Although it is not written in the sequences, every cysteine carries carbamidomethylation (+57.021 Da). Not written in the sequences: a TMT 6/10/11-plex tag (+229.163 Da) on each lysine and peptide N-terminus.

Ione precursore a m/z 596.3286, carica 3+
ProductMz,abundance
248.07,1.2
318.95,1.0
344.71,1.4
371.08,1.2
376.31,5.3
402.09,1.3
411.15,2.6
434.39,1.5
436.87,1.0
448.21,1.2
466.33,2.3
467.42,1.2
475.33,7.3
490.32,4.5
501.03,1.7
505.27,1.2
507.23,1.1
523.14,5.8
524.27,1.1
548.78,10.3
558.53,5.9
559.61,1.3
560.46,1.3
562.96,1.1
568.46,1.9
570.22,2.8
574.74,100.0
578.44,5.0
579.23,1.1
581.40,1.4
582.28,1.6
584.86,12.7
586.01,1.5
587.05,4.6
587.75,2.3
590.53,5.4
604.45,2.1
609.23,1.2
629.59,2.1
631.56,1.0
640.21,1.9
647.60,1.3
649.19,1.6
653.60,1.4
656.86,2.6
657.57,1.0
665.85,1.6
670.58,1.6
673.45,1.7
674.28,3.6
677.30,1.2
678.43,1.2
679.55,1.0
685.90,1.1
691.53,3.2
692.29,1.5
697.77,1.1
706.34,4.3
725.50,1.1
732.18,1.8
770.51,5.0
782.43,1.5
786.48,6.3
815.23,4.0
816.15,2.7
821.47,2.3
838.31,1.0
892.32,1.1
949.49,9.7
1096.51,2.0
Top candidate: NLESLYFSNNK
ID confidence: high
Molecular formula: C75[13C]8H129N17[15N]2O24
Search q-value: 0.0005
Species: Homo sapiens
Order not fixed by the main ion series: N1-L5
Interpreted peaks: 376.31 -> y1; 466.33 -> b6-H2O^2; 475.33 -> b6^2; 490.32 -> y2; 548.78 -> b7^2 or y7-H2O^2; 590.53 -> parent-H2O^3; 604.45 -> y3; 656.86 -> y9-H2O^2; 691.53 -> y4; 706.34 -> b10^2; 786.48 -> b5; 821.47 -> y5-NH3; 949.49 -> b6

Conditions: The sample was prepared from Homo sapiens. Conditions of this sample: fraction: 18. Proteins were proteolysed with trypsin. For these measurements the instrument was Orbitrap Fusion Lumos and fragmentation was done by CID. Expect fragment mass errors of up to 0.5 m/z.